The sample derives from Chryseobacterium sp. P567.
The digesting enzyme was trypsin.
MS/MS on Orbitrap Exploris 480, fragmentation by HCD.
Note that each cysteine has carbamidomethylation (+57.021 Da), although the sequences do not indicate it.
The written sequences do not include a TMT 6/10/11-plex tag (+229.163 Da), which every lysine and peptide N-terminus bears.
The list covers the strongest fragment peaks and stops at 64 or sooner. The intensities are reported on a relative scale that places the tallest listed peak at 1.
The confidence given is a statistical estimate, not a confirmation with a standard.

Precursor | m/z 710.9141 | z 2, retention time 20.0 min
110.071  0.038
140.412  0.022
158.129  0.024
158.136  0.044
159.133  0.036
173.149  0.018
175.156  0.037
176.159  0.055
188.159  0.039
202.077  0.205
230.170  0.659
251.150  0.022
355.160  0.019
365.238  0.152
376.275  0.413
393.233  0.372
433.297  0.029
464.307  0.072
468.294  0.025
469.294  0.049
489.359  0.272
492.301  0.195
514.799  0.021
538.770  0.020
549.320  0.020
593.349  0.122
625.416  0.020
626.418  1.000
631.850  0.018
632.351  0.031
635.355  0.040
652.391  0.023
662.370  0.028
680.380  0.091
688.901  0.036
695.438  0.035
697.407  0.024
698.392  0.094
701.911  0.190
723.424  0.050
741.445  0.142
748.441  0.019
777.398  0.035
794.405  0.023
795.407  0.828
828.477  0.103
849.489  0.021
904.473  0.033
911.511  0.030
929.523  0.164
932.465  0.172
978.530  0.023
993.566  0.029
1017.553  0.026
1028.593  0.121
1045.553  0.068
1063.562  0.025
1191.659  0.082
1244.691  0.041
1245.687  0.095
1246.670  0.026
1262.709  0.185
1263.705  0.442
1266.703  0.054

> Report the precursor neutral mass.
Using (m/z − 1.00728) × 2, the mass is 1419.814 Da.

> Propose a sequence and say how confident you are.
YVTSN[+0.9840]HLK
Confidence: near certain

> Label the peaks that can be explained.
110.071 = imm. H, 230.170 = cleaved tag, 251.150 = internal HL, 365.238 = a1, 376.275 = y1, 393.233 = b1, 464.307 = a2, 489.359 = y2, 492.301 = b2, 514.799 = y7²⁺, 593.349 = b3, 626.418 = y3, 652.391 = a4, 662.370 = b4-H2O, 680.380 = b4, 701.911 = prec-H2O²⁺, 741.445 = y4, 777.398 = b5-H2O, 795.407 = b5, 828.477 = y5, 904.473 = a6, 911.511 = y6-H2O, 929.523 = y6, 932.465 = b6, 1017.553 = a7, 1028.593 = y7, 1045.553 = b7

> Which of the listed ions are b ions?
b1, b2, b3, b4, b5, b6 and b7.

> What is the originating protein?
Large ribosomal subunit assembly factor BipA (typA, A0A1Z3W174, Chryseobacterium indologenes), residues 322 to 329 (other genes whose proteins hold it: 3).

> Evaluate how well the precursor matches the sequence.
The m/z calculates to 710.9137, so the error is +0.6 ppm.